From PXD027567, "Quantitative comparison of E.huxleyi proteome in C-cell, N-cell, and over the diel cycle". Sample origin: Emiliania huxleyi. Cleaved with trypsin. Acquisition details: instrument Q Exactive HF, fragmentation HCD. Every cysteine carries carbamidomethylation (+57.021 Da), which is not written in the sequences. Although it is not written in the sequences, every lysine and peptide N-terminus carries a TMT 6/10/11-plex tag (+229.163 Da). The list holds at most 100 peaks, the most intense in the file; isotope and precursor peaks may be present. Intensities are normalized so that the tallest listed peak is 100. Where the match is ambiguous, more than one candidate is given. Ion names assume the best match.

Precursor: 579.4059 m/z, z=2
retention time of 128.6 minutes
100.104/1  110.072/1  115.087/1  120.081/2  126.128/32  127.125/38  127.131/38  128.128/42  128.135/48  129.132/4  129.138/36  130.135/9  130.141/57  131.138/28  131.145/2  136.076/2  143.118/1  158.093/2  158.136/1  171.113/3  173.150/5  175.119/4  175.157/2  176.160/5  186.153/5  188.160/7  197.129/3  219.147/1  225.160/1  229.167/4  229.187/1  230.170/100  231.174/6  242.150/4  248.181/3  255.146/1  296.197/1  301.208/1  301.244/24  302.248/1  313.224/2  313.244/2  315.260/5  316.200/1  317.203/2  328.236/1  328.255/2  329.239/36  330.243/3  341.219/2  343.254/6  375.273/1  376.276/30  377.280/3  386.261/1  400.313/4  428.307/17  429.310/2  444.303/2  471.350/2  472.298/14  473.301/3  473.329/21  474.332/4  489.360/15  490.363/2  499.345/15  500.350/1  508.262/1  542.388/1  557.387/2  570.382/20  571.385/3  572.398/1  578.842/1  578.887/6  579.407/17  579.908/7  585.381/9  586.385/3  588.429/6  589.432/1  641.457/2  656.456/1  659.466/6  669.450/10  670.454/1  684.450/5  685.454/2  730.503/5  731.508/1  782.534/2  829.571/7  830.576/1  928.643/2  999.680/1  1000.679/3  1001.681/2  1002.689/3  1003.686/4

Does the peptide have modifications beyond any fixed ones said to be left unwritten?
No, none to report.

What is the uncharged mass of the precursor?
From (m/z − 1.00728) × 2 we get 1156.797 Da.

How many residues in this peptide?
The peptide has 7 residues.

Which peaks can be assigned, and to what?
126.128 -> reporter; 127.125 -> reporter; 127.131 -> reporter; 128.128 -> reporter; 128.135 -> reporter; 129.132 -> reporter; 129.138 -> reporter; 130.135 -> reporter; 130.141 -> reporter; 131.138 -> reporter; 131.145 -> reporter; 143.118 -> internal VA-CO; 171.113 -> internal VA; 230.170 -> tag ion; 231.174 -> tag ion 13C; 242.150 -> internal VAA; 301.244 -> a1; 302.248 -> a1 13C; 329.239 -> b1; 330.243 -> b1 13C; 341.219 -> internal VAAV; 376.276 -> y1; 377.280 -> y1 13C; 400.313 -> a2; 428.307 -> b2; 429.310 -> b2 13C; 471.350 -> a3; 489.360 -> y2; 490.363 -> y2 13C; 499.345 -> b3; 500.350 -> b3 13C; 542.388 -> a4; 570.382 -> b4; 571.385 -> b4 13C; 579.407 -> p^2; 579.908 -> p^2 13C; 588.429 -> y3; 589.432 -> y3 13C; 641.457 -> y4-H2O; 659.466 -> y4; 669.450 -> b5; 670.454 -> b5 13C; 730.503 -> y5; 731.508 -> y5 13C; 782.534 -> b6; 829.571 -> y6; 830.576 -> y6 13C

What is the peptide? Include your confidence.
VVAAVLK
Confidence: 0.98

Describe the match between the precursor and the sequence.
Expected m/z 579.4047; deviation +2.0 ppm.

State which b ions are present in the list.
b1, b2, b3, b4, b5 and b6.